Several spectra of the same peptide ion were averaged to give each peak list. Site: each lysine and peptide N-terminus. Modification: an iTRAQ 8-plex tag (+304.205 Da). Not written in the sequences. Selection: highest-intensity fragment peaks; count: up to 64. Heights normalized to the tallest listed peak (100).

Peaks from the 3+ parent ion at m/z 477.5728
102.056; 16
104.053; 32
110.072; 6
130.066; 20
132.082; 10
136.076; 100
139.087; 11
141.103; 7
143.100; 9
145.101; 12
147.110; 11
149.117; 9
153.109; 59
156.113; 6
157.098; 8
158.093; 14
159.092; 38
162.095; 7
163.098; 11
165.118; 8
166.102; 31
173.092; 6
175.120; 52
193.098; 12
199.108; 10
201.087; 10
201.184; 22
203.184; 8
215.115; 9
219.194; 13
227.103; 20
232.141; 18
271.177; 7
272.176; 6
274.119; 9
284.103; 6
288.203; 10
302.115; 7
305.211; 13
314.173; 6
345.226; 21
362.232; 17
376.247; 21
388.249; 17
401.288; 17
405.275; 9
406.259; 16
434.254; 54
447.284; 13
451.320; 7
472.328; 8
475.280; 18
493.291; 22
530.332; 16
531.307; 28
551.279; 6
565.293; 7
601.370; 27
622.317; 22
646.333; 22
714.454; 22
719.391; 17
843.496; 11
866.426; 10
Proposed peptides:
  EMGYDWLGR | 99%
Mods: only the fixed ones; Elemental formula: C57[13C]7H95N16[15N]O18S; Calculated monoisotopic mass: 1429.6967 Da; Share of listed intensity explained: 45%; Cleavages seen: 8 of 8; Organism: Escherichia coli; Order taken from the database: none
Assignments: 102.056 = imm. E; 104.053 = imm. M; 136.076 = imm. Y; 158.093 = y1-NH3; 159.092 = imm. W; 175.120 = y1; 215.115 = y2-NH3; 232.141 = y2; 274.119 = DW-CO internal; 302.115 = DW internal; 305.211 = whole tag; 345.226 = y3; 406.259 = a1; 434.254 = b1; 531.307 = y4; 565.293 = b2; 622.317 = b3; 646.333 = y5; 866.426 = y7

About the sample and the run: The sample originates from Escherichia coli. MS/MS fragmentation: HCD.